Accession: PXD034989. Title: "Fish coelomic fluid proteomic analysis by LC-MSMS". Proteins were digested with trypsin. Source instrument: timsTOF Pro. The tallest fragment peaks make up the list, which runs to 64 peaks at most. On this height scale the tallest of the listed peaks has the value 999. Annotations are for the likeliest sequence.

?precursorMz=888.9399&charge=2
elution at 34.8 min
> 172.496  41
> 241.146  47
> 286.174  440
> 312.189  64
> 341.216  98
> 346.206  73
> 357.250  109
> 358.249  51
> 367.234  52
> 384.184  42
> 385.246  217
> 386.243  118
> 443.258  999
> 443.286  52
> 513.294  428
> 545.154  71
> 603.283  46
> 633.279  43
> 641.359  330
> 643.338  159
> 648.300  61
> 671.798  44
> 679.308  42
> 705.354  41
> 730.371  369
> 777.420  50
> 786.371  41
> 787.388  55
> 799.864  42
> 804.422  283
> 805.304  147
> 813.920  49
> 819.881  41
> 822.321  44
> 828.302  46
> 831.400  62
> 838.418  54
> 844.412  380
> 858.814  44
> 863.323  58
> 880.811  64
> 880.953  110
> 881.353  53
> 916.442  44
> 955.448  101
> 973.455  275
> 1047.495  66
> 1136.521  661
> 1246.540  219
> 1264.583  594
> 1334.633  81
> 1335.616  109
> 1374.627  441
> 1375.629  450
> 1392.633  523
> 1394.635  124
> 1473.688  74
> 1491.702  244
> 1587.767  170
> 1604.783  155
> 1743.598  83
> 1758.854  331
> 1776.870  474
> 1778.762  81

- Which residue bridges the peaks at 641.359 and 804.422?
  The distance between the peaks is 163.063, which fits the residue mass of tyrosine (Y), 163.063.

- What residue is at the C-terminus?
  Lysine (K).

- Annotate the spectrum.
  b3 at 286.174 | int LVQ at 341.216 | y3 at 346.206 | a4 at 357.250 | b4-H2O at 367.234 | b4 at 385.246 | y4 at 443.258 | b5 at 513.294 | b6 at 641.359 | y6 at 643.338 | y7 at 730.371 | b7-NH3 at 787.388 | b7 at 804.422 | y15^2+ at 838.418 | y8 at 844.412 | b8-NH3 at 916.442 | y9-H2O at 955.448 | y9 at 973.455 | b9 at 1047.495 | y10 at 1136.521 | b11-NH3 at 1246.540 | y11 at 1264.583 | b12 at 1334.633 | y12-H2O at 1374.627 | y12-H2O M+1 at 1375.629 | y12 at 1392.633 | y13-H2O at 1473.688 | y13 at 1491.702 | y14-NH3 at 1587.767 | y14 at 1604.783 | parent at 1776.870

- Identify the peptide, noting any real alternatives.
  TALVQQYENSEAPAQK
Assignment confidence: 99%

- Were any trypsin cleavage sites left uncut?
  None were missed.